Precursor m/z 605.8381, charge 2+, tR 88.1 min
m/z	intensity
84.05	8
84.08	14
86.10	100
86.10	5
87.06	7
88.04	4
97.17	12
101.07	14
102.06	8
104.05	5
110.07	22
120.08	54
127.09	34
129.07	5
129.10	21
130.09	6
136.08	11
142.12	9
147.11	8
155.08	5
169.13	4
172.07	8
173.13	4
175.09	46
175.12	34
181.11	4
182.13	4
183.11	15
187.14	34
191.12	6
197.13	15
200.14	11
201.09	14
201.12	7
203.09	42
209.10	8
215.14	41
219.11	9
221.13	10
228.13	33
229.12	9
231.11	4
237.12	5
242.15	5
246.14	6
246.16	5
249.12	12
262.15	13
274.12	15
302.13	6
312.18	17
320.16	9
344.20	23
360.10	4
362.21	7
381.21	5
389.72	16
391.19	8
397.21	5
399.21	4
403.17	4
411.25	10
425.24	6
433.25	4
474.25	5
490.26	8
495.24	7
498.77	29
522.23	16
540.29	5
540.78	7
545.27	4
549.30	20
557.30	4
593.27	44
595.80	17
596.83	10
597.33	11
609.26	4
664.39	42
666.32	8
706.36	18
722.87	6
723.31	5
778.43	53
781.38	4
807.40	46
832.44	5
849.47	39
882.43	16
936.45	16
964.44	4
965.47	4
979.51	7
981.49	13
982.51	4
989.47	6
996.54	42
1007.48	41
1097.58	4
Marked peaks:
m/z 175.12: y1
m/z 312.18: y2
m/z 411.25: y3
m/z 664.39: y6
m/z 778.43: y7
m/z 389.72: y7^2+
m/z 849.47: y8
m/z 425.24: y8^2+
m/z 996.54: y9
m/z 498.77: y9^2+
m/z 1097.58: y10
m/z 549.30: y10^2+
m/z 215.14: b2
m/z 362.21: b3
m/z 433.25: b4
m/z 381.21: y7-NH3^2+
m/z 832.44: y8-NH3
m/z 979.51: y9-NH3
m/z 490.26: y9-NH3^2+
m/z 540.29: y10-H2O^2+
m/z 540.78: y10-NH3^2+
m/z 197.13: b2-H2O
m/z 344.20: b3-H2O
m/z 187.14: a2
m/z 596.83: precursor-H2O^2+
m/z 597.33: precursor-NH3^2+
m/z 127.09: internal GP-CO
m/z 155.08: internal GP
m/z 172.07: internal NG
m/z 191.12: internal FA-CO
m/z 219.11: internal FA
m/z 221.13: internal TF-CO
m/z 231.11: internal TF-H2O
m/z 249.12: internal TF
m/z 320.16: internal TFA
m/z 86.10: L/I immonium
m/z 87.06: N immonium
m/z 110.07: H immonium
m/z 120.08: F immonium
Putative peptide: ITFANGPVVHR (prob. 0.99)
Calculated monoisotopic mass: 1209.6618 Da; Intensity explained: 52%; Bonds covered: 8 of 10; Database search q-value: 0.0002; Source protein: HMG-coA reductase degradation 3, isoform A (Hrd3, Q9V415); Organism: Drosophila melanogaster; Observed mass: 1209.662 Da; Residues whose order the peaks leave open: G6-V8

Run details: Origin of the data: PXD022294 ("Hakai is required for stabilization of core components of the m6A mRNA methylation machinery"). The sample was prepared from Drosophila melanogaster. Sample details: strain: S2R+; material: cells; genotype: control knockdown (lacZ dsRNA). Digestion enzyme: trypsin. Which instrument and fragmentation? Q Exactive Plus and HCD.